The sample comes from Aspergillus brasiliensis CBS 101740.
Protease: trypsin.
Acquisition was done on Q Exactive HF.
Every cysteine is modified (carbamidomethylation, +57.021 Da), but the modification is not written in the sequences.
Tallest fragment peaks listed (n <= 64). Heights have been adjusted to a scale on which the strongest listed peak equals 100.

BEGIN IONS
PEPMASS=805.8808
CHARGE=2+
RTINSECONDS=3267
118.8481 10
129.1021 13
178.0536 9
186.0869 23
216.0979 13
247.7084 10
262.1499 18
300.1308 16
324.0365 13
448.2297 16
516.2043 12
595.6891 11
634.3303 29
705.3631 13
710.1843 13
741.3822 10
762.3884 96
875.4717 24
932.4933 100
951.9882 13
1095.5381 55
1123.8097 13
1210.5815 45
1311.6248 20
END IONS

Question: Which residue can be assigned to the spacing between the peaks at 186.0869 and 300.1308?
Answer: They sit 114.0439 apart, and that matches asparagine (N) (residue mass 114.0429).

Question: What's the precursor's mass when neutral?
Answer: Applying (m/z − 1.00728) × 2 yields 1609.747 Da.

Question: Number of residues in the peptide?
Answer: The peptide is 15 residues long.

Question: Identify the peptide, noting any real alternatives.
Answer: ANNTDYGLGASVWSR
Assignment confidence: confident, 99%
Alternative assignments: -

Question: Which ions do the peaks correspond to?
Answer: b2 at 186.0869 | internal NT at 216.0979 | y2 at 262.1499 | b3 at 300.1308 | y3 at 448.2297 | b5 at 516.2043 | y5 at 634.3303 | y6 at 705.3631 | y7 at 762.3884 | y8 at 875.4717 | y9 at 932.4933 | y11 at 1210.5815 | y12 at 1311.6248

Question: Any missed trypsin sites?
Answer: Zero missed sites.

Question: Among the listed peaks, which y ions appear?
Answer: y2, y3, y5, y6, y7, y8, y9, y11 and y12.

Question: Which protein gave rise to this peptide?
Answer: aldehyde dehydrogenase (NAD(+)) (ASPBRDRAFT_50012, A0A1L9UZG1), residues 397 to 411.